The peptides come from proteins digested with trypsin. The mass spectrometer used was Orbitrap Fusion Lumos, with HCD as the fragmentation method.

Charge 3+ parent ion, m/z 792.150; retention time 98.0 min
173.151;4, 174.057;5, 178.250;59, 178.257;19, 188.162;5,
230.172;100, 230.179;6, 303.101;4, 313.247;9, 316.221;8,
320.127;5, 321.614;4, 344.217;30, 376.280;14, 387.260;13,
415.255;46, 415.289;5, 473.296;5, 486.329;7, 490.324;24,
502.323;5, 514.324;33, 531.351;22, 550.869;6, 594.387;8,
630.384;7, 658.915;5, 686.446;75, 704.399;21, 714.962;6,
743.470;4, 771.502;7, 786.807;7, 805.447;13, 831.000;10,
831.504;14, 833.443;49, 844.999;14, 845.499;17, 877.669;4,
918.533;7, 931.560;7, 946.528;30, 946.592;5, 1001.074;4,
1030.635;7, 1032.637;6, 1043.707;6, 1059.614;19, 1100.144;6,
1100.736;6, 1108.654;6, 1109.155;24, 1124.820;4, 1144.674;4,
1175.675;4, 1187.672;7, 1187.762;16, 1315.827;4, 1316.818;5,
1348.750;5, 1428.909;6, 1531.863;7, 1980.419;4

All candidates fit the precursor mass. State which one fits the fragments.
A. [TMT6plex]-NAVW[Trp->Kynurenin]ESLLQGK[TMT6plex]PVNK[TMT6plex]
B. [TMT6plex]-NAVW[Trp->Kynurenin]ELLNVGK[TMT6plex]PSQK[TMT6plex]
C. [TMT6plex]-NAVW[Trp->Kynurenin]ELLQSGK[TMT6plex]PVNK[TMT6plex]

Choice C ([TMT6plex]-NAVW[Trp->Kynurenin]ELLQSGK[TMT6plex]PVNK[TMT6plex]).

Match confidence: 0.90
Fragment ions: intact tag (230.172), y4 (686.446), b5 (833.443), b2 (415.255), b3 (514.324), b1 (344.217), b6 (946.528), y2 (490.324), b4 (704.399), b7 (1059.614), b11^2 isotope (845.499), y7 (1187.762), b11^2 (844.999), y1 (376.280), a2 (387.260), a5 (805.447), a1 (316.221), y7^2 (594.387), a3 (486.329), int(QSGK[TMT6plex]) (630.384), y10^2 (771.502), b8 (1187.672), a6 (918.533), y6^2 (550.869), y9 (1428.909), y5 (1043.707), y9^2 (714.962), y6 (1100.736), int(W[Trp->Kynurenin]E) (320.127), y2-17 (473.296), int(SGK[TMT6plex]) (502.323), int(GK[TMT6plex]) (415.289), y8 (1315.827)